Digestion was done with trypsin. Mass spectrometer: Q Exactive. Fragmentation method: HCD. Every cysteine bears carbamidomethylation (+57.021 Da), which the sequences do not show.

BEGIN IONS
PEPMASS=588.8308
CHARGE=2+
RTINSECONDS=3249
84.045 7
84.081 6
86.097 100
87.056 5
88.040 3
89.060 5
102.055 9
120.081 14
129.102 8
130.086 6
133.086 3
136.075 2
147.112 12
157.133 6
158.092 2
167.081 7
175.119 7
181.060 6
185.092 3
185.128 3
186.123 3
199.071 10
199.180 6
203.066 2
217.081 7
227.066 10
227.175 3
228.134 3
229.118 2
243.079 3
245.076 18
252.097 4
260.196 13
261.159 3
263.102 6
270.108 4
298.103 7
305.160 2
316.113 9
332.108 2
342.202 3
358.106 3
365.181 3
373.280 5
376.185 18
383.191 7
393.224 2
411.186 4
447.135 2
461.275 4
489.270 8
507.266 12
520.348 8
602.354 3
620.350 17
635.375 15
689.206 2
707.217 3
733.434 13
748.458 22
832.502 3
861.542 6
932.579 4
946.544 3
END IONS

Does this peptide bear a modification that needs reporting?
No, none.

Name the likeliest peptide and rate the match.
EDALIDFLLK [99%]

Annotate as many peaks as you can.
mz,ion
84.045,imm(E-H2O)
84.081,imm(K-NH3)
86.097,imm(L/I)
88.040,imm(D)
102.055,a1+
120.081,imm(F)
129.102,y1-H2O+
130.086,y1-NH3+
147.112,y1+
157.133,int AL-CO
185.128,int AL
199.180,int LI-CO
217.081,a2+
227.066,b2-H2O+
227.175,int LI
229.118,int ID
245.076,b2+
260.196,y2+
261.159,int FL
263.102,int DF
298.103,b3-H2O+
316.113,b3+
342.202,int LID
373.280,y3+
376.185,int IDF
411.186,b4-H2O+
489.270,int LIDF
520.348,y4+
635.375,y5+
748.458,y6+
861.542,y7+
932.579,y8+

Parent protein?
DUF1911 domain-containing protein (Cthe_2010, A3DGZ5, Acetivibrio thermocellus), residues 133 to 142 (not unique: other genes encoding it, 1).

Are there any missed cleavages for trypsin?
The peptide contains none.

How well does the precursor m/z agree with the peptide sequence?
The calculated m/z equals 588.8292; accordingly, the error equals +2.8 ppm.